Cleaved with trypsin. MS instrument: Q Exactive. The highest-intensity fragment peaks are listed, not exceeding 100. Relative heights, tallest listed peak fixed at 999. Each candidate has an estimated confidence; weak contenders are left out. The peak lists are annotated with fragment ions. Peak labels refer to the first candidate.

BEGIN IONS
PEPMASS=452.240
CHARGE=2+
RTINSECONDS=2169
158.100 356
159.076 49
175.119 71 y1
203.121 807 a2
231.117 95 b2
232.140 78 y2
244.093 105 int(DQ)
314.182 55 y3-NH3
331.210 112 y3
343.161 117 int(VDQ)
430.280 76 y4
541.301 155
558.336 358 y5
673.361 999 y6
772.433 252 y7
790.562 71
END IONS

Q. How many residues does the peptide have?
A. It has 8 residues.

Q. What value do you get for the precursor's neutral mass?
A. Computed: 902.465 Da. Method: (m/z − 1.00728) × 2.

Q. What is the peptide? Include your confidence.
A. MVDQVVGR (confidence 99%)

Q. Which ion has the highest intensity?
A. At m/z 673.361 the ion is y6, which denotes the last 6 residues (DQVVGR), charge 1+.

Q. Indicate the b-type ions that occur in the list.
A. b2.

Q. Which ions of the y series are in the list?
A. y1, y2, y3, y4, y5, y6 and y7.